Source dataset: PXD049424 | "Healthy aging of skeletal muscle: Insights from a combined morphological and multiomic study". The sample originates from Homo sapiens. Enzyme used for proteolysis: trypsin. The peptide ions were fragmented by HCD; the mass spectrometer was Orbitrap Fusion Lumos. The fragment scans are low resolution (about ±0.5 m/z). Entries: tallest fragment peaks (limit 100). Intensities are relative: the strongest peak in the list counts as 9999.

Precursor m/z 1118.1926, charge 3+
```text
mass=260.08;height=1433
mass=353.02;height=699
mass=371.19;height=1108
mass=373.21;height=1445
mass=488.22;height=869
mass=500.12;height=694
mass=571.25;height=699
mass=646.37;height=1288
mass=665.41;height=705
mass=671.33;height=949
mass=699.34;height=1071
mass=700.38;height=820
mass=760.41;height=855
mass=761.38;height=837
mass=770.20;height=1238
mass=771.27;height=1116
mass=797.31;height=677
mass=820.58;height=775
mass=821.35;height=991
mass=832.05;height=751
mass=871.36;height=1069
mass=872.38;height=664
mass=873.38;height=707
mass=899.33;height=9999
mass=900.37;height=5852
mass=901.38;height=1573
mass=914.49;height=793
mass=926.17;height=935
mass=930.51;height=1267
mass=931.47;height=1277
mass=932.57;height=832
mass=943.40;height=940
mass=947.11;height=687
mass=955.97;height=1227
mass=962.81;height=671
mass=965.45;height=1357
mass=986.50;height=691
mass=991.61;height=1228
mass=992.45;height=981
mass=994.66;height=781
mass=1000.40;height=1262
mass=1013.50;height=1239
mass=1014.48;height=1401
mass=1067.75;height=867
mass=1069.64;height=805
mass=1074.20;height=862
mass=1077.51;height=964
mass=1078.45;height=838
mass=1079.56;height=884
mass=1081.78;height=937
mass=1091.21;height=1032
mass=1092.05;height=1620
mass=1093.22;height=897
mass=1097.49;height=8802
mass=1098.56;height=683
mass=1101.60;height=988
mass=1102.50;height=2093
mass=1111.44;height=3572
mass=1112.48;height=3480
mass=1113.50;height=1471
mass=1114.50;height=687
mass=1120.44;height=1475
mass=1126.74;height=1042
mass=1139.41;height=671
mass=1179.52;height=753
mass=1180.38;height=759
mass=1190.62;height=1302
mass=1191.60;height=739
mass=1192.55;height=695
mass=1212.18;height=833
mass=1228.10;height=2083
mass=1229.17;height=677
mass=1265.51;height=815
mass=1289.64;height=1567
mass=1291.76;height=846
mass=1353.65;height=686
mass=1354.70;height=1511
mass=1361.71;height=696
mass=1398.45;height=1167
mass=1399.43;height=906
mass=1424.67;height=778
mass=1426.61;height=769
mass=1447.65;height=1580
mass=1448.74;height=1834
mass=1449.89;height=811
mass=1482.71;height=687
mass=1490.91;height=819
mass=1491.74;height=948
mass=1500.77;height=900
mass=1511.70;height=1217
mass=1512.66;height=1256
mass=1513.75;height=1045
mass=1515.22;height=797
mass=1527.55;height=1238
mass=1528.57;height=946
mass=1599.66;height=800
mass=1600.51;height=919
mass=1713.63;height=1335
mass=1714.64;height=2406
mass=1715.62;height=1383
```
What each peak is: y(2) 260.08 | y(3) 373.21 | y(4) 488.22 | y(6) 646.37 | y(7) 760.41 | y(8) 873.38 | y(9) 930.51 | y(10) 1077.51 | y(11) 1190.62 | y(12) 1353.65 | y(13) 1424.67 | y(14) 1511.70 | y(15)(2+) 820.58 | y(22)(2+) 1179.52 | b(4) 571.25 | b(5) 699.34 | b(6) 770.20 | b(7) 899.33 | b(9) 1111.44 | b(12) 1398.45 | b(13) 1527.55 | b(15) 1713.63 | b(18)(2+) 1000.40 | b(19)(2+) 1081.78 | b(21)(2+) 1212.18 | b(27)(2+) 1490.91 | b(18)-18(2+) 991.61 | a(7) 871.36 | b(17)-18(2+) or b(26)(3+) 955.97 | b(7) iso1 900.37 | y(10) iso1 1078.45 | y(11) iso1 1191.60 | b(12) iso1 1399.43 | b(13) iso1 1528.57
Proposed peptides:
1. [Formyl]-QREEQAEPDGTEEADKSAYLM[Oxidation]GLNSADLLK (confidence 0.80)
2. anything else (confidence 0.20)